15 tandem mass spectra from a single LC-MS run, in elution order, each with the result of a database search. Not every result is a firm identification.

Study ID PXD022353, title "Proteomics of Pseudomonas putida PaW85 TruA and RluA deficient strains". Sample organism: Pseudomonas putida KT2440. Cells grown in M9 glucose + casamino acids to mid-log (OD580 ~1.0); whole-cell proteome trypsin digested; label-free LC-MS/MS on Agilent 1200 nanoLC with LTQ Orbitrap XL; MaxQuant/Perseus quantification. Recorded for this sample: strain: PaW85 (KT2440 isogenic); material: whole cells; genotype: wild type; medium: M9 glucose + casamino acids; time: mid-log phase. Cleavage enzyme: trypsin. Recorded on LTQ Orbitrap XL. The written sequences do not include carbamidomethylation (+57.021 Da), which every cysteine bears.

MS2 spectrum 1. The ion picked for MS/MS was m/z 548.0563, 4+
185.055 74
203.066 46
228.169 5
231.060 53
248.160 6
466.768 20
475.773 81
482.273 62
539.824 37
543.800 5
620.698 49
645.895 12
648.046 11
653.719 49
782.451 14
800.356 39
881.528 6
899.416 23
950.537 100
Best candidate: DDVERGQVLVKPGSVKPHTK [probable]
Mods: none; Error: -0.1 ppm; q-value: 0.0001
Fragment annotation:
y(9)	950.537
y(9)(2+)	475.773
y(4)	482.273
b(2)	231.060
y(18)(3+)	653.719
y(17)(3+)	620.698
a(2)	203.066
b(7)	800.356
y(10)(2+)	539.824
b(8)	899.416
y(9)-H2O(2+)	466.768
y(12)(2+)	645.895
y(2)	248.160
internal VK	228.169
p-NH3(4+)	543.800

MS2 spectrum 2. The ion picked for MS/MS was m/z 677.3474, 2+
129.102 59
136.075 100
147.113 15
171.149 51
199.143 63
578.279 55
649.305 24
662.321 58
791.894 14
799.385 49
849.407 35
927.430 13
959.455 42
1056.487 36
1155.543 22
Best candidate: VVVEQHGGEFPR [probable]
Mods: none; Error: -2.5 ppm; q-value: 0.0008
Fragment annotation:
b(2)	199.143
y(6)	662.321
y(10)(2+)	578.279
a(2)	171.149
y(7)	799.385
y(9)	1056.487
y(10)	1155.543
y(8)	927.430

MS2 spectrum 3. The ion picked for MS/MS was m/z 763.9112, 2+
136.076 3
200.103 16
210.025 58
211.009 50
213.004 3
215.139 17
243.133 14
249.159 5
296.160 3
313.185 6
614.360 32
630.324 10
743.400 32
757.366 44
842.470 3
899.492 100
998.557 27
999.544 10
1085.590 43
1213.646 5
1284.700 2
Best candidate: ELAQSVGVEGPTLAR [confident]
Mods: none; Error: -1.4 ppm; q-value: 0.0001
Fragment annotation:
y(9)	899.492
y(11)	1085.590
y(6)	614.360
y(7)	743.400
y(10)	998.557
a(2)	215.139
internal AQ	200.103
b(2)	243.133
internal LAQ	313.185
y(12)	1213.646
y(8)	842.470
b(3)-H2O	296.160

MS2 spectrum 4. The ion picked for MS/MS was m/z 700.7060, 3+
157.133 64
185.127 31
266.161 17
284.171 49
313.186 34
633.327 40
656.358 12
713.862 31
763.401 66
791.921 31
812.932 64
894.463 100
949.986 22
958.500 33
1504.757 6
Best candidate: ALQYVVDNDRESLTLVHK [likely]; alternatively ALQYVVDNDRESLTIVHK [unlikely]
Fragment annotation, taking the likeliest candidate:
y(15)(2+)	894.463
y(13)(2+)	763.401
a(2)	157.133
y(14)(2+)	812.932
y(2)	284.171
b(3)	313.186
y(16)(2+)	958.500
b(2)	185.127
y(12)(2+)	713.862
y(16)-NH3(2+)	949.986
y(2)-H2O	266.161

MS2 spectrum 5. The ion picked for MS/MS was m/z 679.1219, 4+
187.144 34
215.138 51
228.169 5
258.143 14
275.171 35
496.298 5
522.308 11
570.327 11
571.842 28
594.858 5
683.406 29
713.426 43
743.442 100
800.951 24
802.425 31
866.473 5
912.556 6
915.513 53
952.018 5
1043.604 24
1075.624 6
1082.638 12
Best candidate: VGDKVALQGNMDPTVLYAKPEAIRK [probable]
Mods: none; Error: -1.8 ppm; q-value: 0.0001
Fragment annotation:
y(13)(2+)	743.442
y(6)	713.426
b(7)	683.406
y(14)(2+)	800.951
b(6)	570.327
y(9)	1075.624
y(8)	912.556
y(15)(2+)	866.473
internal KV	228.169
y(17)(2+)	952.018
y(10)(2+)	594.858
Likely co-fragmented peptide: TLVKLEVLADQK/2 at m/z 678.91, with b(2) 215.138, y(2) 275.171, y(7) 802.425, y(8) 915.513, y(9) 1043.604, b(10) 1082.638

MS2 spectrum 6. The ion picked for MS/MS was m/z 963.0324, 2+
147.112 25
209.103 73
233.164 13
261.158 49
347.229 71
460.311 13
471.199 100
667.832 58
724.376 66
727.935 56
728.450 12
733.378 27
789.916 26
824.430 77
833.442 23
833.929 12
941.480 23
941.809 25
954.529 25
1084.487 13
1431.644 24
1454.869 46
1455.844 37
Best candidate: AHFDPNRVQVSTLLSIK [probable]
Mods: none; Error: -1.5 ppm; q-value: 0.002
Fragment annotation:
b(4)	471.199
b(15)-H2O(2+)	824.430
b(2)	209.103
y(3)	347.229
b(13)-H2O(2+)	724.376
b(12)-H2O(2+)	667.832
y(13)(2+)	727.935
y(13)	1454.869
b(13)(2+)	733.378
b(14)(2+)	789.916
p-NH3(2+)	954.529
y(1)	147.112
b(15)(2+)	833.442
y(4)	460.311

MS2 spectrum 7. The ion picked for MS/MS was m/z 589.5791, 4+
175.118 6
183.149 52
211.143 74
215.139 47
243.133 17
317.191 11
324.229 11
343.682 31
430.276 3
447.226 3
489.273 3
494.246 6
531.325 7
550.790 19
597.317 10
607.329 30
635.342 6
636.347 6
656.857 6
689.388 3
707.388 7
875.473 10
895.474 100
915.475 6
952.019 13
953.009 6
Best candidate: LEPLLPAQRPHIDWGTTLAAR [probable]
Mods: none; Error: +0.6 ppm; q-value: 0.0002
Fragment annotation:
y(16)(2+)	895.474
internal PL	211.143
internal PL-CO	183.149
a(2)	215.139
b(2)	243.133
y(17)(2+)	952.019
internal PLL	324.229
y(3)	317.191
y(16)(3+)	597.317
y(8)	875.473
y(5)	531.325
y(1)	175.118
y(4)	430.276
y(7)	689.388

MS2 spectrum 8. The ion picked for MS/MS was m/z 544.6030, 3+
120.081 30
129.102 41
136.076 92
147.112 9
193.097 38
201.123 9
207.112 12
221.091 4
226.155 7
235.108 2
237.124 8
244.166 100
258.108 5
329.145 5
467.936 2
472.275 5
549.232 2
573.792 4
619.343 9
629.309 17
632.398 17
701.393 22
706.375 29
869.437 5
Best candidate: GYQEAITYSFIDPK [confident]
Mods: none; Error: -0.4 ppm; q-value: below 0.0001
Fragment annotation:
y(2)	244.166
immonium Y	136.076
y(1)-H2O	129.102
a(2)	193.097
immonium F	120.081
y(6)	706.375
internal SF-CO	207.112
y(1)	147.112
y(5)	619.343
y(2)-H2O	226.155
internal QEA	329.145
y(7)	869.437
y(4)	472.275
internal QE	258.108
b(2)	221.091
b(5)	549.232
internal SF	235.108

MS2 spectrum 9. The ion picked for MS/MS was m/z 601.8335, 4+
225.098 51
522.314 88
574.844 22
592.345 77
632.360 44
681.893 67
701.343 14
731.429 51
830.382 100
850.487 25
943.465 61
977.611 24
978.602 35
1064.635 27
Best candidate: MRNALDEIVVDGIKTNIPLHR [probable]
Mods: none; Error: -0.3 ppm; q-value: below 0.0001
Fragment annotation:
b(7)	830.382
y(4)	522.314
y(12)(2+)	681.893
b(8)	943.465
y(13)(2+)	731.429
y(11)(2+)	632.360
y(7)	850.487
y(10)(2+)	574.844
b(6)	701.343

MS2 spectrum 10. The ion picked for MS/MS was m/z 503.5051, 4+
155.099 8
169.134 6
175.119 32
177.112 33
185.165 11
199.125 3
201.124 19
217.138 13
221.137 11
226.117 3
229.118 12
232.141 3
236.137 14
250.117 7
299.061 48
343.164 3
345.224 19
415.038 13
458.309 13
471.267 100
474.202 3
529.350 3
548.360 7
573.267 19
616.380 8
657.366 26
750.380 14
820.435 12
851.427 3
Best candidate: MLDNVIDINYYSVPQAR [probable]
Mods: none; Error: +1.6 ppm; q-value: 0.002
Fragment annotation:
y(4)	471.267
y(1)	175.119
y(6)	657.366
internal LD-CO	201.124
b(5)	573.267
y(4)(2+)	236.137
a(2)	217.138
internal LD	229.118
y(7)	820.435
b(4)	474.202
internal LDN	343.164
internal PQ	226.117

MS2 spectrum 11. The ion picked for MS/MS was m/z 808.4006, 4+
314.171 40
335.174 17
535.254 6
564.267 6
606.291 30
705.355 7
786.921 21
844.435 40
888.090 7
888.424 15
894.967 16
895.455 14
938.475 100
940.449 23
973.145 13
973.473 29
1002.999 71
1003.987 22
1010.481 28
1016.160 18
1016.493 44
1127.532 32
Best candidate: ALEVGVHCFNVESTDELERLQVVAAEMGK [probable]
Mods: only the fixed ones; Error: -0.4 ppm; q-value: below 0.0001
Fragment annotation:
y(17)(2+)	938.475
y(18)(2+)	1002.999
y(27)(3+) iso1	1016.493
y(15)(2+)	844.435
b(3)	314.171
b(10)	1127.532
y(6)	606.291
y(26)(3+) iso1	973.473
y(14)(2+)	786.921
y(27)(3+)	1016.160
y(3)	335.174
y(16)(2+)	894.967
y(23)(3+) iso1	888.424
y(26)(3+)	973.145
y(23)(3+)	888.090
y(7)	705.355
b(10)(2+)	564.267
y(5)	535.254

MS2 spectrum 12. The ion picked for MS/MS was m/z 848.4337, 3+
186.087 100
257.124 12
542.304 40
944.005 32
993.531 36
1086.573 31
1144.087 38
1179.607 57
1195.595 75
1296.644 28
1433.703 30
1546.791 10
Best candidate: GQADWVNLLLHTPESDELQHLK [probable]
Mods: none; Error: -0.9 ppm; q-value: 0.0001
Fragment annotation:
b(2)	186.087
y(10)	1195.595
y(20)(2+)	1179.607
y(19)(2+)	1144.087
y(17)(2+)	993.531
y(16)(2+)	944.005
y(18)(2+)	1086.573
y(12)	1433.703
y(11)	1296.644
b(3)	257.124
y(13)	1546.791

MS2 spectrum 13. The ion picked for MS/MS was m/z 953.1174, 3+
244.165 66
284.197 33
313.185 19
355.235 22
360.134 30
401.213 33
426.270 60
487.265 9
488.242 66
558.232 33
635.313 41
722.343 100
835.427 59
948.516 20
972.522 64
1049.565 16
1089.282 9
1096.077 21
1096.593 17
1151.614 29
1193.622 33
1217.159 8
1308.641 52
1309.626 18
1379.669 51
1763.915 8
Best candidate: QACPTPFSGYQQLADGSTLLSFSPER [probable]
Mods: only the fixed ones; Error: -3.0 ppm; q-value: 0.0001
Fragment annotation:
y(6)	722.343
y(4)	488.242
y(7)	835.427
y(12)	1308.641
y(13)	1379.669
y(5)	635.313
y(11)	1193.622
b(5)	558.232
y(3)	401.213
b(3)	360.134
y(8)	948.516
internal QLA	313.185
y(9)	1049.565

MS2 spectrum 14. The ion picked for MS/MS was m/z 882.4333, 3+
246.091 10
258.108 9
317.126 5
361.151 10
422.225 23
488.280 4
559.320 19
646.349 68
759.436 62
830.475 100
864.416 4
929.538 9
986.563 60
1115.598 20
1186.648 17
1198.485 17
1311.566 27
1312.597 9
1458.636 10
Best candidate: MNAFNYRDGELFAEGVALSAIAER at M+1 [probable]
Mods: none
Fragment annotation:
y(8)	830.475
y(6)	646.349
y(7)	759.436
y(10)	986.563
b(11)	1311.566
y(11)	1115.598
y(5)	559.320
b(10)	1198.485
y(12)	1186.648
b(12)	1458.636
b(2)	246.091
y(9)	929.538
internal AEG	258.108
b(3)	317.126
y(4)	488.280

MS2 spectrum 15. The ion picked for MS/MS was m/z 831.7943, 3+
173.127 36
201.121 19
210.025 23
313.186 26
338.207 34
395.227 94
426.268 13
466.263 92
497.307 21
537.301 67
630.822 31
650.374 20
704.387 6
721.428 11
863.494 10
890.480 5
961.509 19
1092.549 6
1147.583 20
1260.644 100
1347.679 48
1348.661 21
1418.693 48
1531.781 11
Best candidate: (pyro)-QLLGAAIAAAVIASPAMAEELTGTLK [confident]
Mods: cyclisation to pyroglutamate on the N-terminus; Error: +2.0 ppm; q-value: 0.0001
Fragment annotation:
y(12)	1260.644
b(4)	395.227
b(5)	466.263
b(6)	537.301
y(13)	1347.679
y(14)	1418.693
b(3)	338.207
y(12)(2+)	630.822
internal LGAA	313.186
b(7)	650.374
y(4)-NH3(2+)	201.121
y(9)	961.509
y(15)	1531.781
b(8)	721.428
b(10)	863.494
b(8)-NH3	704.387
y(10)	1092.549
y(8)	890.480